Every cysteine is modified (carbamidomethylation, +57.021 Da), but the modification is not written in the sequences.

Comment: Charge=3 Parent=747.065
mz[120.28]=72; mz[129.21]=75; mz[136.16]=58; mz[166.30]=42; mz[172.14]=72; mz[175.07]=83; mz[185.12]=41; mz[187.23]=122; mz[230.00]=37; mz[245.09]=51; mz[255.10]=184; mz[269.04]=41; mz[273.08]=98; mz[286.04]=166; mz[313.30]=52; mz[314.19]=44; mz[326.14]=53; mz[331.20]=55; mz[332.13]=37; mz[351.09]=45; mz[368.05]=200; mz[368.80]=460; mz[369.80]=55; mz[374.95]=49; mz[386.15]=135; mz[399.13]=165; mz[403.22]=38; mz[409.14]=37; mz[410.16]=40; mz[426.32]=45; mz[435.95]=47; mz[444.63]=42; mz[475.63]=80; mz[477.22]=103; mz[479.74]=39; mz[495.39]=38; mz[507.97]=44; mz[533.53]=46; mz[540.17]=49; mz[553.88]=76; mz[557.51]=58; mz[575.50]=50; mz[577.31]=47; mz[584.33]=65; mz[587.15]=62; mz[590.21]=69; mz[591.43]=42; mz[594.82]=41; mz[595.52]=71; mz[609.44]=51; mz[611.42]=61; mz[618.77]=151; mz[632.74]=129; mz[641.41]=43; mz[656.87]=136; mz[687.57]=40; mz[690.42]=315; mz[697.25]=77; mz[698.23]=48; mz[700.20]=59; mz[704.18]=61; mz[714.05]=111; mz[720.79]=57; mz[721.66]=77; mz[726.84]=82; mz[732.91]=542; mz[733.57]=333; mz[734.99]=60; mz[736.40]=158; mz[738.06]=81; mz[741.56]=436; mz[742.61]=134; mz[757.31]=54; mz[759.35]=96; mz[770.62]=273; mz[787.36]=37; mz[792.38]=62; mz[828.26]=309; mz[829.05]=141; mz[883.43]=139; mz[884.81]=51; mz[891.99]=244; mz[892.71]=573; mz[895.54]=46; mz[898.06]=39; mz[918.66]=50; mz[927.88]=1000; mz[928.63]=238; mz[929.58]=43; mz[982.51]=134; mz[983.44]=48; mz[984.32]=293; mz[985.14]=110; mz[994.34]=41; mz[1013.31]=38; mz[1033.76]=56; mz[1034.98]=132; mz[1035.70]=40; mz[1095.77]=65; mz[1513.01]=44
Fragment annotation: y1 +R (175.07); y2 +R (331.20); y5 +YIE (736.40); y5 2+ (368.80); y10 2+ (632.74); y12 2+ +FE (770.62); y13 2+ +D (828.26); y14 2+ +K (891.99); y15 2+ +A (927.88); y15 3+ (618.77); y16 2+ +L (984.32); y17 2+ +T (1034.98); y17 3+ (690.42); y18 3+ +A (714.05); b2 +[Carbamyl]-GA (172.14); b3 +T (273.08); b4 +L (386.15); y2-H2O (313.30); b3-H2O (255.10); b4-H2O (368.05); a3 (245.09); y14-NH3 2+ or y14-H2O 2+ (883.43); F immonium (120.28); Y immonium (136.16)
Suggested sequence: [Carbamyl]-GATLAKDFETIVVDYIERR - 80%
Observed mass: 2238.173 Da

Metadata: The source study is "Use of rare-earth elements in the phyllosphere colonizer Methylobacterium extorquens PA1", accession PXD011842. Sample organism: Methylorubrum extorquens PA1. Sample conditions: strain: PA1; material: bacterial cells. Peptides were generated by digestion with trypsin. Recorded with HCD fragmentation (instrument: Orbitrap Fusion). Expect fragment mass errors of up to 0.5 m/z.